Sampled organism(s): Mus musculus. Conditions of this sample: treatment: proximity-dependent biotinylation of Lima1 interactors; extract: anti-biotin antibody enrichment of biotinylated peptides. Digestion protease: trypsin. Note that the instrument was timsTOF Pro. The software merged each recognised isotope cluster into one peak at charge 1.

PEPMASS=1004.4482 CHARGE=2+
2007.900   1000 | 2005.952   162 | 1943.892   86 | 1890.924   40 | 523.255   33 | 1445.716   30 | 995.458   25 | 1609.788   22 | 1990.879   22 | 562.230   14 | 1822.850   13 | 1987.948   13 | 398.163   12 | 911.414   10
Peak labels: y5 at 523.255, y17++ at 911.414, prec-H2O++ at 995.458, prec at 2007.900
Proposed peptide: GEADVEFATHEEAVAAM(ox)SK (tentative)
Precursor neutral mass: 2006.882 Da